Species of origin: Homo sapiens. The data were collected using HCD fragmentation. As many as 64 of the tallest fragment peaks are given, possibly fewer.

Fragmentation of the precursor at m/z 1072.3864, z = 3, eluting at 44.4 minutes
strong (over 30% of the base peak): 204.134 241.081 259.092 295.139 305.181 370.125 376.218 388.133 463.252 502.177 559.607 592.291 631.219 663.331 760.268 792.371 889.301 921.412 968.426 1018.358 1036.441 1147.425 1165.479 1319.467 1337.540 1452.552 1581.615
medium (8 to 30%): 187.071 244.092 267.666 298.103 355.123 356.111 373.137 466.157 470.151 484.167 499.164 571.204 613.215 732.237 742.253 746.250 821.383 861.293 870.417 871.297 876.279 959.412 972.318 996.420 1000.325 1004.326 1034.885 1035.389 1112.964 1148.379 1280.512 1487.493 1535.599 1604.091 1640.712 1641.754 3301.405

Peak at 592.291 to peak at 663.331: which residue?
Gap: 71.040 | Match: alanine (A) | Residue mass: 71.037

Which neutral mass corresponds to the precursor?
Using (m/z − 1.00728) × 3, the mass is 3214.137 Da.

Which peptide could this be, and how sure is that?
GGEEEEEEEEGDGEEEDGDEDEEAESATGK
P(correct): 0.99

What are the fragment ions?
663.331 y_7
463.252 y_5
1036.441 y_10
305.181 y_3
1452.552 y_14
1337.540 y_13
792.371 y_8
259.092 internal EE
592.291 y_6
1165.479 y_11
889.301 b_8
760.268 b_7
241.081 internal EE-18
921.412 y_9
631.219 b_6
502.177 b_5
204.134 y_2
388.133 internal EEE
376.218 y_4
1018.358 b_9
1581.615 y_15
370.125 internal EEE-18
1280.512 y_12
1035.389 y_20(2+) isotope
187.071 internal GE
613.215 b_6-18
742.253 b_7-18
484.167 b_5-18
871.297 b_8-18
1034.885 y_20(2+)
373.137 b_4
1000.325 b_9-18
244.092 b_3
1487.493 b_14-18
355.123 b_4-18

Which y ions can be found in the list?
y2, y3, y4, y5, y6, y7, y8, y9, y10, y11, y12, y13, y14, y15 and y20.